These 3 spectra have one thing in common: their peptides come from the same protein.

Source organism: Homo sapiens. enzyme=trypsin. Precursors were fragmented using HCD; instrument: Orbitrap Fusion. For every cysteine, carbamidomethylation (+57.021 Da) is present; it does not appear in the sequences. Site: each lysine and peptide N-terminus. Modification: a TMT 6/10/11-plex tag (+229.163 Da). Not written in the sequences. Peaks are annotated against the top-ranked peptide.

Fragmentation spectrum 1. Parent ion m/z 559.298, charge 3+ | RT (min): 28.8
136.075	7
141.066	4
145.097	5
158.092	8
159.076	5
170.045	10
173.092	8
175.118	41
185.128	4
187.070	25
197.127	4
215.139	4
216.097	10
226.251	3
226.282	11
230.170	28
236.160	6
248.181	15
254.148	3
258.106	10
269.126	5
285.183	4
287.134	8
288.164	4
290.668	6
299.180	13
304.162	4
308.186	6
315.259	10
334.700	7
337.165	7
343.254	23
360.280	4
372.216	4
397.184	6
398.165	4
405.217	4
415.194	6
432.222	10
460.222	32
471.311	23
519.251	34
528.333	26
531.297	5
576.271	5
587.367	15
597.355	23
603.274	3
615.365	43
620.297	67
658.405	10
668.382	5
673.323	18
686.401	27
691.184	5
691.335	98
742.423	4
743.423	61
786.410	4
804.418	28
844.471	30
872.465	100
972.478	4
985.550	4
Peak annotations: 141.066 (internal SA-H2O), 145.097 (internal AT-CO), 158.092 (y1-NH3), 159.076 (internal SA), 173.092 (internal AT), 175.118 (y1), 185.128 (internal IA), 187.070 (internal GE), 216.097 (internal SQ), 230.170 (intact tag), 258.106 (internal QE), 287.134 (y2-NH3), 304.162 (y2), 315.259 (a1), 337.165 (y6-H2O++), 343.254 (b1), 415.194 (y3-NH3), 432.222 (y3), 471.311 (b2), 519.251 (y4), 528.333 (b3), 587.367 (a4), 597.355 (b4-H2O), 603.274 (y5-NH3), 615.365 (b4), 620.297 (y5), 658.405 (a5), 673.323 (y6-H2O), 686.401 (b5), 691.335 (y6), 743.423 (b6), 786.410 (y7-H2O), 804.418 (y7), 844.471 (a7), 872.465 (b7), 972.478 (y9-H2O), 985.550 (b8)
Top hit: IQGSAGEIATSQER
P(correct): 99%

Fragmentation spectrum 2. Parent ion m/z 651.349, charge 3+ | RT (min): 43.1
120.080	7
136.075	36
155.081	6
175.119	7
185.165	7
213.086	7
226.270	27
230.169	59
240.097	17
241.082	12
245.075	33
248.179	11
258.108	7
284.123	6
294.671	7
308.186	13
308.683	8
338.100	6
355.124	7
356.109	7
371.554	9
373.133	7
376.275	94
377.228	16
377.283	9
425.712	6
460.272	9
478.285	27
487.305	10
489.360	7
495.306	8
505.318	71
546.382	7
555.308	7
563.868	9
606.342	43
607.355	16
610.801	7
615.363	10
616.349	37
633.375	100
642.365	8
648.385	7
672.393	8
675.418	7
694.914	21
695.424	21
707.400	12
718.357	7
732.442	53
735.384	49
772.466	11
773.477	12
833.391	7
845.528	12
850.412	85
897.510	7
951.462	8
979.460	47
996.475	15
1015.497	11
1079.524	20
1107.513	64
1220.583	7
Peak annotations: 120.080 (imm. F), 230.169 (intact tag), 240.097 (internal QE-H2O), 245.075 (internal ED), 258.108 (internal QE), 308.186 (y3-H2O++), 355.124 (internal QED-H2O), 373.133 (internal QED), 376.275 (y1), 460.272 (b2-H2O), 478.285 (b2), 487.305 (y2-H2O), 505.318 (y2), 606.342 (b3), 615.363 (y3-H2O), 616.349 (y3-NH3), 633.375 (y3), 718.357 (b4-NH3), 732.442 (y4), 735.384 (b4), 833.391 (b5-NH3), 845.528 (y5), 850.412 (b5), 951.462 (a6), 979.460 (b6), 1079.524 (a7), 1107.513 (b7)
Top hit: FTQEDEQLVQEK
P(correct): 99%

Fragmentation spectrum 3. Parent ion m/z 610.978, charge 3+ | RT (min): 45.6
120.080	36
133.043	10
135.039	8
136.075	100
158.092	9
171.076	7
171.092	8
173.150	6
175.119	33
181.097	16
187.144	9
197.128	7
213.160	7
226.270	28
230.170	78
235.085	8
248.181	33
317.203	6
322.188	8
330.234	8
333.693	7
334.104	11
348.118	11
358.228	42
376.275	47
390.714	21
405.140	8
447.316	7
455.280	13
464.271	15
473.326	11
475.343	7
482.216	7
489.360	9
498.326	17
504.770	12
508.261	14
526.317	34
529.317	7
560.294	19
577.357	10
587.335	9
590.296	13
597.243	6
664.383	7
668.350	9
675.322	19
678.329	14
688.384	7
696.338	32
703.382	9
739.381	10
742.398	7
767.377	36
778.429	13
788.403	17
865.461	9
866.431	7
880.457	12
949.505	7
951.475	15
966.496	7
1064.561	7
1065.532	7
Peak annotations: 120.080 (imm. F), 136.075 (imm. Y), 158.092 (y1-NH3), 175.119 (y1), 230.170 (intact tag), 322.188 (y2), 508.261 (b2), 560.294 (y4), 668.350 (a4), 675.322 (y5), 678.329 (b4-H2O), 696.338 (b4), 739.381 (a5), 767.377 (b5), 788.403 (y6), 880.457 (b6), 951.475 (y7), 1064.561 (y8)
Top hit: YDSTAIYLDTHFR
P(correct): 99%

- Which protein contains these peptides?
  NFX1-type zinc finger-containing protein 1 (ZNFX1, Q9P2E3).